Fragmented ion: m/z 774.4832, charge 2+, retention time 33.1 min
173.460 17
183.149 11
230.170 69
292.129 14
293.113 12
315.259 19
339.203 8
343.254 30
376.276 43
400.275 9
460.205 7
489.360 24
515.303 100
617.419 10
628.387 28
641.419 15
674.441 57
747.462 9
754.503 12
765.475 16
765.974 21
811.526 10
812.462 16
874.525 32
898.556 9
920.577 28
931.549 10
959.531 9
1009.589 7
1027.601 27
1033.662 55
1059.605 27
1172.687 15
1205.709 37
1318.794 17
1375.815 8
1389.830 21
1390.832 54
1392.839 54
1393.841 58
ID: (+229.16)-IGDLFVGQLK(+229.16) (prob. 0.99)
Modified residues: a TMT 6/10/11-plex tag on the N-terminus and a TMT 6/10/11-plex tag on K10 | Error: +1.9 ppm | Bonds covered: 8 of 9 | Protein's organism: Homo sapiens | Precursor neutral mass: 1546.952 Da | Order not shown by the fragments: F5-V6
Annotation: tag ion = 230.17 | a1 = 315.26 | b1 = 343.25 | y1 = 376.28 | b2 = 400.28 | y2 = 489.36 | b3 = 515.30 | y3 = 617.42 | b4 = 628.39 | y4 = 674.44 | precursor-H2O++ = 765.48 | precursor-NH3++ = 765.97 | b6 = 874.53 | y6 = 920.58 | b7 = 931.55 | y7 = 1033.66 | b8 = 1059.61 | b9 = 1172.69 | y9 = 1205.71

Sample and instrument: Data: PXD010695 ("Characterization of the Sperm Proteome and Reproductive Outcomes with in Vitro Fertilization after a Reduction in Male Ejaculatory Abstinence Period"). Sample species: Homo sapiens. Experimental condition: material: sperm from semen; clinical group: normal. Digestion: trypsin. Which instrument and fragmentation? Orbitrap Fusion and HCD.